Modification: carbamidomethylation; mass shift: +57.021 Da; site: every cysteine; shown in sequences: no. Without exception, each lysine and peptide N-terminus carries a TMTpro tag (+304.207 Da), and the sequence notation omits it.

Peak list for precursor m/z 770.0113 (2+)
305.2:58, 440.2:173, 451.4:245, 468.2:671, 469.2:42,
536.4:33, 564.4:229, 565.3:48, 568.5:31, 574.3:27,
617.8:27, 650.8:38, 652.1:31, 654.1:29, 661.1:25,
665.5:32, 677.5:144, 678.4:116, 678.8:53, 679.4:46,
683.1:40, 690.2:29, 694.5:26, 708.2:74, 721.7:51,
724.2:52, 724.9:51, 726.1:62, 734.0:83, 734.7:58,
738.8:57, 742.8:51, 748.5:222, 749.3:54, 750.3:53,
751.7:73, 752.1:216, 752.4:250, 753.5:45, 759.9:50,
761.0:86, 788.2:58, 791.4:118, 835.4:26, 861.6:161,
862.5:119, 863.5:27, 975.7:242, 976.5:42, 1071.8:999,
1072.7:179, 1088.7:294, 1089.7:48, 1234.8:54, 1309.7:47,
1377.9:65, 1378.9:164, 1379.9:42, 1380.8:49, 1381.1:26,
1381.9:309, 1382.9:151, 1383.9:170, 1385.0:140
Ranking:
* YPLLALIK	confident, 99%
Calculated mass: 1538.0093 Da
Precursor error: -0.8 ppm
Backbone bonds with an ion: 6 of 7
Neutral mass: 1538.008 Da
Stretches of unproven order: P2-L3
Ion assignments:
ion	m/z
a1	440.2
y1	451.4
b1	468.2
b1 isotope	469.2
y7++	536.4
y2	564.4
y3	677.5
b3	678.4
y4	748.5
y4 isotope	749.3
p-H2O++	761.0
b4	791.4
y5	861.6
b5	862.5
b5 isotope	863.5
b6	975.7
b6 isotope	976.5
y7	1071.8
y7 isotope	1072.7
b7	1088.7
b7 isotope	1089.7

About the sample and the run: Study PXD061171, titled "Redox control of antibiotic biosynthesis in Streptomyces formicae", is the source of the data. organism=Streptomyces formicae. Sample details: material: whole-cell biomass; medium: SFM agar; time: 5 days growth. The peptides result from digestion with trypsin. For these measurements the instrument was Orbitrap Eclipse and fragmentation was done by CID. Fragment tolerance: 0.5 m/z.